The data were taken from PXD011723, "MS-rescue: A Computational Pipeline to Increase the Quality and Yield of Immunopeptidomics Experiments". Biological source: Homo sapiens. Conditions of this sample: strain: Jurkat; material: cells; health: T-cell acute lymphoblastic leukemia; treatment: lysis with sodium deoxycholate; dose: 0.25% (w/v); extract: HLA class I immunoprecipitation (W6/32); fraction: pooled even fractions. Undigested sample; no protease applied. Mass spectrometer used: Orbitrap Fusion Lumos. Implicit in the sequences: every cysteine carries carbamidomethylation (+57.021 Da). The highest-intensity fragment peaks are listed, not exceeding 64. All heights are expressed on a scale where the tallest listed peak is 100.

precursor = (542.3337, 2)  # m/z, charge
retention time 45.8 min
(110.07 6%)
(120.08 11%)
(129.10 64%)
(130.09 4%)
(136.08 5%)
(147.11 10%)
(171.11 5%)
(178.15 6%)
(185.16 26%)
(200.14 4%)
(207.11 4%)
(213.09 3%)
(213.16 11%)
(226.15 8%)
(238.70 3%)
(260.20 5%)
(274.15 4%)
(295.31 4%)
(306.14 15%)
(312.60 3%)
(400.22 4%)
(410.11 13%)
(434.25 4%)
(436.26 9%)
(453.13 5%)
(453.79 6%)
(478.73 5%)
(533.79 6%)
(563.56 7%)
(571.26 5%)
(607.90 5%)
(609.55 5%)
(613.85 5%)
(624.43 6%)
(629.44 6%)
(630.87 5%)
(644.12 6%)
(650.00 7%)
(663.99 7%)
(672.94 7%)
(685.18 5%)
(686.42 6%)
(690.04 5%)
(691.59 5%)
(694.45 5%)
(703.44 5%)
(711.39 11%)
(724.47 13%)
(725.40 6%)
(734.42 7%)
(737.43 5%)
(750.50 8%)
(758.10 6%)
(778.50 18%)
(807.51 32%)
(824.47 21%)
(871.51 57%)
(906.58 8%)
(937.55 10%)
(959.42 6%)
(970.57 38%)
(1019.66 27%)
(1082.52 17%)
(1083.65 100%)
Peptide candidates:
- LVM(ox)THLILK: 99%
Modified residues: oxidation on M3 | Chemical formula: C50H90N12O12S | Calculated mass: 1082.6522 Da | Error: +0.6 ppm | Share of listed intensity explained: 57% | Backbone bonds with an ion: 6 of 8 | Source protein: Condensin complex subunit 1 (NCAPD2, Q15021) | Position in protein: 1114-1122 | Species: Homo sapiens
Fragment assignments: 110.07 [immonium H]; 129.10 [y1-18]; 130.09 [y1-17]; 147.11 [y1]; 185.16 [a2]; 213.16 [b2]; 260.20 [y2]; 436.26 [y7(2+)]; 711.39 [b6]; 724.47 [y6]; 807.51 [y7-64]; 824.47 [b7]; 871.51 [y7]; 906.58 [y8-64]; 937.55 [b8]; 970.57 [y8]; 1083.65 [precursor]